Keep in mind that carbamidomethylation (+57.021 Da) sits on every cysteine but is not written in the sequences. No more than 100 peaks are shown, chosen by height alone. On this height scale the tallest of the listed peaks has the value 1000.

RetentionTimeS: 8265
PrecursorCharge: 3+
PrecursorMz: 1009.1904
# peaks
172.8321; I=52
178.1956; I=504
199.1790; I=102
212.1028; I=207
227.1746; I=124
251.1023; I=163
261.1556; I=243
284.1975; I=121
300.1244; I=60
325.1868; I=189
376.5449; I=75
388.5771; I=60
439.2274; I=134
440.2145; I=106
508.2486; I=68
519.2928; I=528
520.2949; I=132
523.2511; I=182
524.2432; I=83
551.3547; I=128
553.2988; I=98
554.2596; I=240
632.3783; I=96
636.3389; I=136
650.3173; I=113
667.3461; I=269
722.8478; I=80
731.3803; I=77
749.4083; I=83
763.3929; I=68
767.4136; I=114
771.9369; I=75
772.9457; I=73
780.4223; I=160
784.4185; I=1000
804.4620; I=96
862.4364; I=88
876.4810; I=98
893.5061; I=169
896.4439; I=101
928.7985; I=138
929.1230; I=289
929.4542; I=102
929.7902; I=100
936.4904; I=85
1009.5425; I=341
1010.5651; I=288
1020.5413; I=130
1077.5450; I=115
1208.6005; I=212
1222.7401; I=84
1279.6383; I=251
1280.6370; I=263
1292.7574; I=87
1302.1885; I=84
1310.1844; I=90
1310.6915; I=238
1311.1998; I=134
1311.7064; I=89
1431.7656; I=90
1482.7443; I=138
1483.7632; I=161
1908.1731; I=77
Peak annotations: 261.1556 y2; 523.2511 y4; 636.3389 y5; 749.4083 y6; 1077.5450 y9; 1431.7656 y12; 1310.1844 y22^2; 731.3803 b6; 251.1023 a2; 1310.6915 y22^2 13C; 1311.1998 y22^2 13C2; 1311.7064 y22^2 13C3
Rank 1: DYKPNLDLLEQQHQLIQEALIFDNK
Probability: 0.90
Next best: none found
Formula: C136H213N35O43; Theoretical neutral mass: 3024.5557 Da; Precursor mass error: -2.1 ppm; Share of listed intensity explained: 16%; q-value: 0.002; From protein: Alpha-actinin-4 (ACTN4, O43707); Precursor neutral mass: 3024.549 Da; Termini: one end was not made by the enzyme

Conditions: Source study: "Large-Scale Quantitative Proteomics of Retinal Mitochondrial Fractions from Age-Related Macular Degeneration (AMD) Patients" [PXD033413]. Sampled organism(s): Homo sapiens. Experimental condition: material: retinal pigment epithelium, organelle-enriched fraction; clinical group: early AMD (Minnesota Grading System stage 2). The enzyme used for digestion was trypsin. Measured on Orbitrap Fusion Lumos.